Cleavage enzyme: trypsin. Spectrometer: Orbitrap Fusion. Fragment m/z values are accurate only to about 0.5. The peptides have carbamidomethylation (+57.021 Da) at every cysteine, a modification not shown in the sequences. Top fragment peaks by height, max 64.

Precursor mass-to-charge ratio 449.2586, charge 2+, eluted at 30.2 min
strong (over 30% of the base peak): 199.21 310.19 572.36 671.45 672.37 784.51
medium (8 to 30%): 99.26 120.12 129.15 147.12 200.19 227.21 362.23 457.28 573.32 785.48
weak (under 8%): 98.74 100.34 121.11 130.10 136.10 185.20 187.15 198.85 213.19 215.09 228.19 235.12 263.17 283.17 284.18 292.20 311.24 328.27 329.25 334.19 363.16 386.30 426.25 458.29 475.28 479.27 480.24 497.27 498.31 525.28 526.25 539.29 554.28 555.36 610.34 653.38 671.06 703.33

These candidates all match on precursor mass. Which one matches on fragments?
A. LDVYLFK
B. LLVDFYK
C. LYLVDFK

Option: B; peptide: LLVDFYK. Matched b and y ions per candidate: 3 for A, 7 for B and 3 for C.

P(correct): 99%
Peak labels: y1+ at 147.12, y2+ at 310.19, y3+ at 457.28, y4+ at 572.36, y5+ at 671.45, y6+ at 784.51, b2+ at 227.21, y1-H2O+ at 129.15, y2-H2O+ at 292.20, y4-NH3+ at 555.36, a2+ at 199.21, imm. F at 120.12, imm. Y at 136.10, y3+ iso1 at 458.29, y4+ iso1 at 573.32, y5+ iso1 at 672.37, y6+ iso1 at 785.48